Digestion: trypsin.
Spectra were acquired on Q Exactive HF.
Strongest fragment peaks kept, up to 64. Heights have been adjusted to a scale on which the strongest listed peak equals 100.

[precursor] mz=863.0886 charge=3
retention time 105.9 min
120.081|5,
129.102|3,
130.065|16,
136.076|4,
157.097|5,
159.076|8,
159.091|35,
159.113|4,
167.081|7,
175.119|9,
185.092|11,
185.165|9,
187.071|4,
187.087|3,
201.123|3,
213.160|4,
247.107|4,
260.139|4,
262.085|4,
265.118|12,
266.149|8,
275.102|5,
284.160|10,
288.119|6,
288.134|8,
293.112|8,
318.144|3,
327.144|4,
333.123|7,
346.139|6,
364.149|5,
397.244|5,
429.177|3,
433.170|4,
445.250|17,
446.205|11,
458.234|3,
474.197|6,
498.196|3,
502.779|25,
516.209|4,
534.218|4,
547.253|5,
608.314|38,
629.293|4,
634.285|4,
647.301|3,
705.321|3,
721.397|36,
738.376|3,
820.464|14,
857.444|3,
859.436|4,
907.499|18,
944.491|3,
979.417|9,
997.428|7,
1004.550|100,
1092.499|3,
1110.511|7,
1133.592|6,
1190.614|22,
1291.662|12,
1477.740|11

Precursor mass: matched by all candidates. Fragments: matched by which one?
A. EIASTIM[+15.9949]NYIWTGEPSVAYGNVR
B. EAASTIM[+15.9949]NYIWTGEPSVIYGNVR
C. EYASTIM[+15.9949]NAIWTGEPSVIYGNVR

C = EYASTIM[+15.9949]NAIWTGEPSVIYGNVR.

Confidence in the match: very high, 99%
Ion assignments: 1004.550 is y9; 608.314 is y5; 721.397 is y6; 159.091 is imm(W); 502.779 is y9++; 1190.614 is y11; 907.499 is y8; 445.250 is y4; 820.464 is y7; 265.118 is a2; 1291.662 is y12; 1477.740 is y13; 446.205 is internal IM[+15.9949]NA; 185.092 is internal PS; 284.160 is internal PSV; 979.417 is b9-H2O; 175.119 is y1; 185.165 is internal VI-CO; 266.149 is internal PSV-H2O; 293.112 is b2; 159.076 is internal AS; 288.134 is internal WT; 997.428 is b9; 333.123 is internal M[+15.9949]NA; 167.081 is internal PS-H2O; 1110.511 is b10; 1133.592 is y10; 346.139 is b3-H2O; 474.197 is internal WTGE; 288.119 is internal TGE; 157.097 is internal PS-CO; 397.244 is internal PSVI; 275.102 is b2-H2O; 364.149 is b3; 262.085 is internal M[+15.9949]N; 187.071 is internal GE; 213.160 is internal VI; 260.139 is internal WT-CO; 534.218 is b5-H2O; 136.076 is imm(Y); 433.170 is b4-H2O; 647.301 is b6-H2O; 1092.499 is b10-H2O